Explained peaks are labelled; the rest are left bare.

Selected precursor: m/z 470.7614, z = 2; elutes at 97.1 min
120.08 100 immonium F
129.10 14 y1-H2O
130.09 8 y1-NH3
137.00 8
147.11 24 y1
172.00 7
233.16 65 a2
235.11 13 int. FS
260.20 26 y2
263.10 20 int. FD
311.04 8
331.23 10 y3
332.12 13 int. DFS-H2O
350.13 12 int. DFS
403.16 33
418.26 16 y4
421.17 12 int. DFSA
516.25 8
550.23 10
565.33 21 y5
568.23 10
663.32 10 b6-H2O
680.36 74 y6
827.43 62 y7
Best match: IFDFSALK
Posterior probability: 99%
PTMs: none
Bond coverage: 7 of 7
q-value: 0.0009
Protein's organism: Homo sapiens
Measured neutral mass: 939.508 Da
Specificity: one end was not made by the enzyme
Stretches of unproven order: none

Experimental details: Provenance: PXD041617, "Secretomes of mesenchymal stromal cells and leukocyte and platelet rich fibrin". In terms of species, the sample is from Homo sapiens. Conditions of this sample: material: L-PRF conditioned medium; extract: conditioned medium, 3 kDa ultrafiltration. Cleavage enzyme: trypsin. Fragmentation by HCD; spectra measured on LTQ Orbitrap Elite.